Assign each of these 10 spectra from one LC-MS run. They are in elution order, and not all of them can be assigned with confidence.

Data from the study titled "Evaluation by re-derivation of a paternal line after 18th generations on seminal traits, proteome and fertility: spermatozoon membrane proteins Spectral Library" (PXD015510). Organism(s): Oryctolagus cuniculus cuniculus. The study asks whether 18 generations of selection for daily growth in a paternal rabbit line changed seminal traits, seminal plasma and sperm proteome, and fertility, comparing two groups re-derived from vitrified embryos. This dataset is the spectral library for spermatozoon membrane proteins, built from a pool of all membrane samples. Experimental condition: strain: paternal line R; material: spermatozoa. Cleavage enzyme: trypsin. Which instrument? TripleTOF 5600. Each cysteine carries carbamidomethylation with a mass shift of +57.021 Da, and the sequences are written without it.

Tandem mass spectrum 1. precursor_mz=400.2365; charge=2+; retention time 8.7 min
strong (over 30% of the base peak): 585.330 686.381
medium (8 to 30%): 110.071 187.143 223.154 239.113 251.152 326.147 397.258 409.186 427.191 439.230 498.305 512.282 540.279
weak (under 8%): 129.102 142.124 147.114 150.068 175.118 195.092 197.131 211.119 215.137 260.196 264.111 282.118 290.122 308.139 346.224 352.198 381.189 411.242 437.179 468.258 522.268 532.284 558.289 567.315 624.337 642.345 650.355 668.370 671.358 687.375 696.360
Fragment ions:
m/z 686.381: y6
m/z 585.330: y5
m/z 110.071: immonium H
m/z 326.147: int(STH)
m/z 187.143: a2
m/z 427.191: int(TSTH)
m/z 397.258: y3
m/z 251.152: int(HL)
m/z 540.279: b5
m/z 223.154: int(HL-CO)
m/z 239.113: int(TH)
m/z 512.282: a5
m/z 498.305: y4
m/z 439.230: int(STHL)
m/z 215.137: b2
m/z 129.102: y1-H2O
m/z 352.198: int(THL)
m/z 668.370: y6-H2O
m/z 260.196: y2
m/z 211.119: int(TH-CO)
m/z 197.131: b2-H2O
m/z 522.268: b5-H2O
m/z 147.114: y1
m/z 567.315: y5-H2O
Candidate: ITSTHLK
Confidence in the match: firm
Bonds covered: 6 of 6; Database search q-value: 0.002; Measured neutral mass: 798.458 Da; Residues whose order the peaks leave open: none

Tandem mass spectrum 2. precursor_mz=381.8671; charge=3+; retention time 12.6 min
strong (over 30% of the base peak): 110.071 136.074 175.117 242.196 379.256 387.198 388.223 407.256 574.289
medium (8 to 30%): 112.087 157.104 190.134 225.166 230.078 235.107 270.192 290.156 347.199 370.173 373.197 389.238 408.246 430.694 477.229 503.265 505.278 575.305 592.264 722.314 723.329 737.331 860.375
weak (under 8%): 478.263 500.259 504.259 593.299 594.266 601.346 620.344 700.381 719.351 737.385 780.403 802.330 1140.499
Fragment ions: nothing assigned
Candidate: unknown
Measured neutral mass: 1142.579 Da

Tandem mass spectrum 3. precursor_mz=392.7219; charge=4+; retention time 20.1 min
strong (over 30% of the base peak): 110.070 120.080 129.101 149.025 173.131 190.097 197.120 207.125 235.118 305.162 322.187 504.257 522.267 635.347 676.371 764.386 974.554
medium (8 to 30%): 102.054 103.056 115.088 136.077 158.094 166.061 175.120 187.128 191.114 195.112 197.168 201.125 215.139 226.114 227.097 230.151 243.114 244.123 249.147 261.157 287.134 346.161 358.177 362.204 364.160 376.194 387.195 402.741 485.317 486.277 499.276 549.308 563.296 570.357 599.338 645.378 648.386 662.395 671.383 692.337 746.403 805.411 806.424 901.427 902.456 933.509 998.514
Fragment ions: nothing assigned
Candidate: no peptide assigned
Measured neutral mass: 1566.858 Da

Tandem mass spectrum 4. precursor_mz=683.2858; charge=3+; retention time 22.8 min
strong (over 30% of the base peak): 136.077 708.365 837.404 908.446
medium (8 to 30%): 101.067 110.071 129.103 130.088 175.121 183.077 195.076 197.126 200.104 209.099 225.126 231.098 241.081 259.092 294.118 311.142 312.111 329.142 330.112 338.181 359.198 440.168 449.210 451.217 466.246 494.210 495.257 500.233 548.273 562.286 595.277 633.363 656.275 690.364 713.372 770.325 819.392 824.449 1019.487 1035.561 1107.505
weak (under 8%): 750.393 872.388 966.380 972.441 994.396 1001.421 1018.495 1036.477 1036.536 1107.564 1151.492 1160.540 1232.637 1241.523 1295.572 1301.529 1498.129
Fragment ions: nothing assigned
Candidate: unidentified
Measured neutral mass: 2046.836 Da

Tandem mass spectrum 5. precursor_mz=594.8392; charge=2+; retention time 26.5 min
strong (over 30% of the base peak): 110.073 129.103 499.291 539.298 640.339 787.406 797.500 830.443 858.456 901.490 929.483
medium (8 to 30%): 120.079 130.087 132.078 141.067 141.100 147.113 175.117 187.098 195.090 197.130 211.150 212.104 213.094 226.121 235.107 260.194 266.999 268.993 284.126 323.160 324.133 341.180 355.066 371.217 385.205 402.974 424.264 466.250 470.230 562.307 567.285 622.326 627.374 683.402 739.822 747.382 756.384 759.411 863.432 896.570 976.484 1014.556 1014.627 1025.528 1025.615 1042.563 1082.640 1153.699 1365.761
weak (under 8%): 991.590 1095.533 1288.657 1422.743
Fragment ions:
m/z 640.339: b6
m/z 539.298: b5
m/z 129.103: y1-H2O
m/z 929.483: b9
m/z 787.406: b7
m/z 858.456: b8
m/z 901.490: a9
m/z 622.326: b6-H2O
m/z 759.411: a7
m/z 260.194: y2
m/z 1014.556: y10-H2O
m/z 120.079: immonium F
m/z 147.113: y1
m/z 130.087: y1-NH3
m/z 1042.563: b10
m/z 284.126: int(PAD)
m/z 1025.528: b10-NH3
m/z 385.205: b7-H2O 2+
m/z 424.264: b4
Candidate: RVPADTFAALK
Confidence in the match: firm
Bonds covered: 7 of 10; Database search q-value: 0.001; Measured neutral mass: 1187.664 Da; Residues whose order the peaks leave open: R1-A4

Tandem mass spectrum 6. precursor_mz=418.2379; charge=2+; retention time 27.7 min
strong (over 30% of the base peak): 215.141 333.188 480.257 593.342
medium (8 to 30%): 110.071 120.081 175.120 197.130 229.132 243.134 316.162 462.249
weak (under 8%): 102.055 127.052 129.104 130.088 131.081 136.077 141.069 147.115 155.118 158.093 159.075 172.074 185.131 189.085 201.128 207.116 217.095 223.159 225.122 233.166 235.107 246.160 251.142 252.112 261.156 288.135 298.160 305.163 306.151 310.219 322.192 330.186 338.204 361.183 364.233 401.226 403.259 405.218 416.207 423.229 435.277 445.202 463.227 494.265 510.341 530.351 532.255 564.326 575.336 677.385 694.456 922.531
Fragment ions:
m/z 480.257: y4
m/z 593.342: y5
m/z 215.141: a2
m/z 333.188: y3
m/z 120.081: immonium F
m/z 175.120: y1
m/z 243.134: b2
m/z 316.162: y3-NH3
m/z 229.132: y2-NH3
m/z 462.249: y4-H2O
m/z 158.093: y1-NH3
m/z 463.227: y4-NH3
m/z 225.122: b2-H2O
m/z 102.055: a1
m/z 235.107: int(FS)
m/z 159.075: int(SA)
m/z 246.160: y2
m/z 575.336: y5-H2O
m/z 338.204: b3-H2O
m/z 131.081: int(SA-CO)
Candidate: ELIFSAR
Confidence in the match: good
Bonds covered: 5 of 6; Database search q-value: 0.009; Measured neutral mass: 834.461 Da; Residues whose order the peaks leave open: E1-L2

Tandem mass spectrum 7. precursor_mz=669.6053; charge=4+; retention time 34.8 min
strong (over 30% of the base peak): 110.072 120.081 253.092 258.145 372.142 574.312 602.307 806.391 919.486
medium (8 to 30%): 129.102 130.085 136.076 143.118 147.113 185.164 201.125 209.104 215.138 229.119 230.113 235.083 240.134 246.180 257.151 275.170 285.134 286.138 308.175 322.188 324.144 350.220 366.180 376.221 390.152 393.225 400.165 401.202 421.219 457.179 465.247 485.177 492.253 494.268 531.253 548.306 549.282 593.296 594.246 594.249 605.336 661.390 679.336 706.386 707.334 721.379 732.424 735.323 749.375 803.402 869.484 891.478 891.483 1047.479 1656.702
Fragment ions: nothing assigned
Candidate: no reliable match
Measured neutral mass: 2674.392 Da

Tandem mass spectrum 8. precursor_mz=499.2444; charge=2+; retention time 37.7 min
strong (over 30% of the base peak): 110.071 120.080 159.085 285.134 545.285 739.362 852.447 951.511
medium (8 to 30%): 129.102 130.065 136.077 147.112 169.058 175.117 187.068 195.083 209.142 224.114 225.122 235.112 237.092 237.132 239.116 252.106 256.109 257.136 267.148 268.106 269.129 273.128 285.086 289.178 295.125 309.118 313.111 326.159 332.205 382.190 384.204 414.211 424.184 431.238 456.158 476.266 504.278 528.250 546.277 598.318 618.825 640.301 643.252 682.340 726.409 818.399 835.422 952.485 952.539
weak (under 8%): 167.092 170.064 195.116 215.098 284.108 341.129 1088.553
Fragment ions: nothing assigned
Candidate: unknown
Measured neutral mass: 996.474 Da

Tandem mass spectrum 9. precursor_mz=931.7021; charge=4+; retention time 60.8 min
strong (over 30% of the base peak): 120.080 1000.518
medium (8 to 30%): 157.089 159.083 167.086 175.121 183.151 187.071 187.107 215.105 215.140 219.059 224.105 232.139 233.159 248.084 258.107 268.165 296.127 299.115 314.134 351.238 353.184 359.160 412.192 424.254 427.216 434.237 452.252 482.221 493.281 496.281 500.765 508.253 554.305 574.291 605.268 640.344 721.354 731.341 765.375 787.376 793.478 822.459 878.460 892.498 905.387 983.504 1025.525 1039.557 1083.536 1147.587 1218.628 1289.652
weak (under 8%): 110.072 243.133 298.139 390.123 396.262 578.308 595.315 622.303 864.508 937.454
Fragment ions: nothing assigned
Candidate: no confident match
Measured neutral mass: 3722.779 Da

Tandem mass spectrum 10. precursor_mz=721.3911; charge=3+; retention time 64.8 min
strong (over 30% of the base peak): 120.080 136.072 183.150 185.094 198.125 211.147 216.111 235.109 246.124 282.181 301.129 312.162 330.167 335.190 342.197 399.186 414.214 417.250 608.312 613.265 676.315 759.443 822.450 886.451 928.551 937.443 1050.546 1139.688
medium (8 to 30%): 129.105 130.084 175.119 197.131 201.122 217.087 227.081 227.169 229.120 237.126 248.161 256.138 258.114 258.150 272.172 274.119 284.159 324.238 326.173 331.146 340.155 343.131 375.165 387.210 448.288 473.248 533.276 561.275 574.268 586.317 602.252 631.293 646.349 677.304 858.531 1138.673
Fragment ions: nothing assigned
Candidate: unidentified
Measured neutral mass: 2161.151 Da